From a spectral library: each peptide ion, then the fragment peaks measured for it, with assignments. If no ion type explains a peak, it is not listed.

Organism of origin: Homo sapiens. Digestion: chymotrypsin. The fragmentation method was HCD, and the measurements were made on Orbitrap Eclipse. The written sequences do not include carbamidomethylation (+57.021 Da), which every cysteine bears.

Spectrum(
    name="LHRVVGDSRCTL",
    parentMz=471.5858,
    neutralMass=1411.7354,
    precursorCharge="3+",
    MZ=[132.101,204.129,215.138,223.155,233.149,251.149,253.663,294.167,303.196,389.221,393.234,407.250,433.891,492.300,506.318,572.802,573.290,581.804,632.818,636.313,641.329,641.826,650.334,751.343,777.434,808.361,907.429,1006.494],
    intensity=[0.11,0.12,0.05,0.06,0.05,0.10,0.07,0.06,0.05,0.04,0.03,0.09,0.40,0.04,0.09,0.03,0.05,0.34,0.05,0.45,0.11,0.12,1.00,0.08,0.05,0.35,0.09,0.09],
    ann=["y1","b3^2+","y2-H2O","a2","y2","b2","b4^2+","int(HR)","b5^2+","b7^2+","int(HRV)","b3","y11^3+","int(HRVV)","b4","y10-H2O^2+","y10-NH3^2+","y10^2+","b11-NH3^2+","y5","b11^2+","b11^2+ 13C","y11^2+","y6","b7","y7","y8","y9"]
)
Probability correct: 99%

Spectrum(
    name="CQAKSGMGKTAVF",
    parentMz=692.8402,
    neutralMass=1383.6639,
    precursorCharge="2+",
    MZ=[133.043,166.086,265.155,272.070,272.163,289.097,342.129,360.134,400.253,465.720,474.722,488.230,516.245,525.249,547.270,551.762,560.768,575.268,601.294,604.318,610.304,763.326,810.428,820.356,897.447,930.424,948.438,1025.539,1096.586,1120.519],
    intensity=[0.26,0.11,0.20,0.17,0.09,1.00,0.21,0.62,0.08,0.08,0.15,0.11,0.17,0.35,0.14,0.24,0.39,0.12,0.08,0.07,0.21,0.12,0.07,0.18,0.15,0.07,0.16,0.10,0.17,0.08],
    ann=["a1","y1","y2","b2-NH3","int(TAV)","b2","b3-H2O","b3","int(KTAV)","b9-H2O^2+","b9^2+","b4","b10-H2O^2+","b10^2+","a5","b11-H2O^2+","b11^2+","b5","b12-H2O^2+","y12-NH3^2+","b12^2+","b7","y8","b8","y9","b9-H2O","b9","y10","y11","b11"]
)
Probability correct: 99%

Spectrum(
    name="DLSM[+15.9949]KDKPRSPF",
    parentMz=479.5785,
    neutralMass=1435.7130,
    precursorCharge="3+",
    MZ=[120.081,166.086,201.123,229.118,263.139,372.224,487.773,506.273,552.288,561.296,572.808,585.315,591.284,603.323,604.807,731.416,846.443,974.533],
    intensity=[0.12,0.04,1.00,0.10,0.08,0.05,0.11,0.03,0.04,0.06,0.38,0.03,0.05,0.57,0.43,0.22,0.22,0.12],
    ann=["immonium F","y1","a2","b2","y2","int(KDK)","y8^2+","y4","y9-H2O^2+","y9^2+","y10-CH4SO^2+","y5-H2O","b5","y5","y10^2+","y6","y7","y8"]
)
Probability correct: 99%